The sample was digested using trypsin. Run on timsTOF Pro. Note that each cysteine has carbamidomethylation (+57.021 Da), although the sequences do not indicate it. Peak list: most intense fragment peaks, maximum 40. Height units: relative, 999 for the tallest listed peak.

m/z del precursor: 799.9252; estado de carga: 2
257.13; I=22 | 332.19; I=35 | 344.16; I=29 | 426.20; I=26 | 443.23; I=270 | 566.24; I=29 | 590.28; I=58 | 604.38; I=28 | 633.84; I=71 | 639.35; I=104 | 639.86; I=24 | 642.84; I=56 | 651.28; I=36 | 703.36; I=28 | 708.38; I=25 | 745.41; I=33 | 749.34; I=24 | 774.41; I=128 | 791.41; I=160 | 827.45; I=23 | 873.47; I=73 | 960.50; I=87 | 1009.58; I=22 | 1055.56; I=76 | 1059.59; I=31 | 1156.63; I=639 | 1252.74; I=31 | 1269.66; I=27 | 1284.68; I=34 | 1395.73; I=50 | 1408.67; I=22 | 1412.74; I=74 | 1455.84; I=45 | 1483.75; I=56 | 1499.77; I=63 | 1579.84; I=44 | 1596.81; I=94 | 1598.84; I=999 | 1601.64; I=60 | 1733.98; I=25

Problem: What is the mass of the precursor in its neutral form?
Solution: First m/z − 1.00728, then × 2: 1597.836 Da.

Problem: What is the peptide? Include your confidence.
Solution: VSQQPVSVAIEADQK, 99%

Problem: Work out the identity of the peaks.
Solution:
344.16 → int. SQQ
426.20 → b4-NH3
443.23 → b4
590.28 → y5
633.84 → y12-H2O 2+
639.35 → b6
642.84 → y12 2+
703.36 → y6
774.41 → y7
791.41 → precursor-NH3 2+
873.47 → y8
960.50 → y9
1009.58 → b10
1059.59 → y10
1156.63 → y11
1284.68 → y12
1395.73 → y13-NH3
1412.74 → y13
1499.77 → y14
1598.84 → precursor